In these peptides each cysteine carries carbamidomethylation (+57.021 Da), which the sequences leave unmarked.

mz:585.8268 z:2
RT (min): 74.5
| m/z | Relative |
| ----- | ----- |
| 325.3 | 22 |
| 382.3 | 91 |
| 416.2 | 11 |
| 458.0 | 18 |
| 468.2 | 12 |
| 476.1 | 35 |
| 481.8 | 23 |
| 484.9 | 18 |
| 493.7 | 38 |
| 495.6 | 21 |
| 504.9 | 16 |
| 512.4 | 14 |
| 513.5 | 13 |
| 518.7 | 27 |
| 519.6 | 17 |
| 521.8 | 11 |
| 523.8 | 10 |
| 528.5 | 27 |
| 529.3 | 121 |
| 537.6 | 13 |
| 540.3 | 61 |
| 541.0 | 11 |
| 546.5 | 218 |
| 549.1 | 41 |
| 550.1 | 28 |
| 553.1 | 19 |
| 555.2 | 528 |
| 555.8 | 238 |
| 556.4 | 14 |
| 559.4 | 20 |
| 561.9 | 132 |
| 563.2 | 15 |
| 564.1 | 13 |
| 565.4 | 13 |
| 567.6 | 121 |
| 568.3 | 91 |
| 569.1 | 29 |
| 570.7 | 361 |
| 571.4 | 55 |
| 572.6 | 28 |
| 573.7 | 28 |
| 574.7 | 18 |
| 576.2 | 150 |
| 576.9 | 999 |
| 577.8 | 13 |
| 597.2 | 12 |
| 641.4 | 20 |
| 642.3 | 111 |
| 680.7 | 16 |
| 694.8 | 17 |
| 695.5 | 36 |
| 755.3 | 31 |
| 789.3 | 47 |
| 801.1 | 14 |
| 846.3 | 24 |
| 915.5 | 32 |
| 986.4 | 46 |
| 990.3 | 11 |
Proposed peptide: AIACLLFGGSR[Label:13C(6)] (very strong)
PTMs: a heavy SILAC label on R11; Calculated mass: 1169.6322 Da; Explained intensity: 36%; Bond coverage: 5 of 10; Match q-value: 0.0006; Protein match: DNA replication licensing factor MCM5 (Mcm5, P49718); Order taken from the database: A1-I2, L5-F7, G9-R11
What each peak is:
382.3,y4
493.7,y9²⁺
529.3,y5 or b5
576.9,precursor-H2O²⁺
642.3,y6 or b6
755.3,y7
789.3,b7
846.3,b8
915.5,y8
986.4,y9

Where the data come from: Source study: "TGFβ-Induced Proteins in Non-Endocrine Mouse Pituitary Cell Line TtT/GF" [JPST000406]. Organism of origin: Mus musculus. The sample: strain: TtT/GF; material: cultured cells; silac mix: vehicle (light) and SB431542 TGFβ receptor I inhibitor (heavy); fraction: fraction 24. The sample was digested using trypsin. Instrument | LTQ Orbitrap. Expect fragment mass errors of up to 0.5 m/z.